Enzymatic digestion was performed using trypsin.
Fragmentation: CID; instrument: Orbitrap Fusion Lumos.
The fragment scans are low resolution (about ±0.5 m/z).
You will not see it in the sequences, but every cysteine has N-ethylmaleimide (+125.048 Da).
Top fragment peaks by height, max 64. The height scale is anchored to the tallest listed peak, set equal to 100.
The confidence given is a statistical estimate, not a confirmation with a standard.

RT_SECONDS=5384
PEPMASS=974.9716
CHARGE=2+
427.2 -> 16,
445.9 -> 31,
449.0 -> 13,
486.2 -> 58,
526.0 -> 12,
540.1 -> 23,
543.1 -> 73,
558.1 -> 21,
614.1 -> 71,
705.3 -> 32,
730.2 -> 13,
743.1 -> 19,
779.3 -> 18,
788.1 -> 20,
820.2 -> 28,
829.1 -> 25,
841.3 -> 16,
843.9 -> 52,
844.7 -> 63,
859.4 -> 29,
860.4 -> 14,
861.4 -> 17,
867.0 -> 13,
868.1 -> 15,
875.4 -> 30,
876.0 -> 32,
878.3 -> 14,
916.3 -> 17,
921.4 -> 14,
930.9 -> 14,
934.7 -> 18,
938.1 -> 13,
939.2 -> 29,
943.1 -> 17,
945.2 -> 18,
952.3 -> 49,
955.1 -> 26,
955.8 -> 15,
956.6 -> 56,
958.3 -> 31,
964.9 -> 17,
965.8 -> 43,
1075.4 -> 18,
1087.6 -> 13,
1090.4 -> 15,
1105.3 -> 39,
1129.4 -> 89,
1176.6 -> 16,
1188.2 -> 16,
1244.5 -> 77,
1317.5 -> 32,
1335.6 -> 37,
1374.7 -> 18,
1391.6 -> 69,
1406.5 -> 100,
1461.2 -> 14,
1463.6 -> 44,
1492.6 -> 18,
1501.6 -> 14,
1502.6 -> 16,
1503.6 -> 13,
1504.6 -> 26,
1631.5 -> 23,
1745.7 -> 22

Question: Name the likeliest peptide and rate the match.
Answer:
- EMIALFDGVETEAGPANGK - 99%

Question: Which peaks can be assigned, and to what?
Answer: 1406.5 b13; 1129.4 y12; 1244.5 y13; 543.1 y6; 614.1 y7; 1391.6 y14; 844.7 y9 or y17++; 486.2 y5; 1463.6 b14; 965.8 prec-H2O++; 1105.3 b10; 1335.6 b12; 705.3 b6; 1317.5 b12-H2O; 958.3 b9-H2O; 859.4 b8-H2O; 820.2 b7; 1504.6 y15; 540.1 b5-H2O; 1631.5 b16; 1745.7 b17; 558.1 b5; 743.1 y8; 427.2 b4-H2O; 860.4 b8-H2O isotope

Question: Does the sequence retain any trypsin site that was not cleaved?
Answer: Missed cleavages: none.

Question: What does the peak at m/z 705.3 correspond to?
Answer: m/z 705.3 = b6; the first 6 residues (EMIALF), charge 1+.